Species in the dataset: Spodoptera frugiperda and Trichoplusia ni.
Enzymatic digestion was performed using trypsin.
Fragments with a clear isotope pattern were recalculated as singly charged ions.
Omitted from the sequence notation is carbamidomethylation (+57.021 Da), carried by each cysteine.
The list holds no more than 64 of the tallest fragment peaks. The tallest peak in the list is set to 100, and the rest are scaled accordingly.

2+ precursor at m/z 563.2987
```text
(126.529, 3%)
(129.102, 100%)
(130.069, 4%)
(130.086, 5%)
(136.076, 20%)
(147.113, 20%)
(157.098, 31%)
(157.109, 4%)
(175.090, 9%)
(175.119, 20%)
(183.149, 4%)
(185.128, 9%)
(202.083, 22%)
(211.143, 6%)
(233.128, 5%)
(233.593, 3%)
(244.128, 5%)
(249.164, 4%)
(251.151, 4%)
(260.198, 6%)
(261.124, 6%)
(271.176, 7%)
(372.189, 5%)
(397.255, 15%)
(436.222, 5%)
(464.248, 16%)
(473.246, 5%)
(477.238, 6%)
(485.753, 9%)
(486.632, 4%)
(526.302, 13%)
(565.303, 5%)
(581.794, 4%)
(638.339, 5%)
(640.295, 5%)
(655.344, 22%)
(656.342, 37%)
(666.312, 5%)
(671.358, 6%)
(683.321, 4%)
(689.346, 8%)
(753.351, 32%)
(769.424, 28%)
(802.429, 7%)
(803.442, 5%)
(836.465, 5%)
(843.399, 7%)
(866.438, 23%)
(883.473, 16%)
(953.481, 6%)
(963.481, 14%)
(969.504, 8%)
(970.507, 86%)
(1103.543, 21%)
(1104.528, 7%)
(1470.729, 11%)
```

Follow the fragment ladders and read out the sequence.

A neutral mass of 1124.583 Da follows from the precursor at m/z 563.2987 with charge 2+.

Reading the y ions from the C-terminus, with water plus a proton (19.018) as the start:
y1 147.113: +128.095 = K
y2 260.198: +113.085 = L/I
y3 397.255: +137.057 = H
y4 526.302: +129.047 = E
y5 655.344: +129.042 = E
y? 969.504: +314.160 = a gap that may be K + W (this step gives no order)
Taking the last y ion from MH+ leaves 156.09 = a gap that may be R, or G + V (this step gives no order)

Stepping through the b ions from the N-terminus, beginning from a proton (1.007):
b? 157.098: +156.091 = a gap that may be R, or G + V (this step gives no order)
b? 244.128: +87.030 = S

b 244.128 plus y 655.344 differs from the neutral mass plus two protons by 227.13 = a gap that may be A + R, or L/I + N, or Q + V (this step gives no order)

These singly charged ions give only part of the sequence: (156.091 Da)S(227.13 Da)EEHLK. Leu and Ile weigh the same, so both are written L.

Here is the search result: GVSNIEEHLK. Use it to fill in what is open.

GV weighs 156.090, for the gap of 156.091.
NI weighs 227.127, for the gap of 227.13.
Total: 1124.583 Da calculated, 1124.583 Da from the precursor.

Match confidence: 0.99
Ion assignments: {"a2": 129.10, "b2": 157.10, "y5": 655.34, "y1": 147.11, "y3": 397.26, "y4": 526.30, "y8": 969.50, "y2": 260.20, "b3": 244.13, "y1-NH3": 130.09}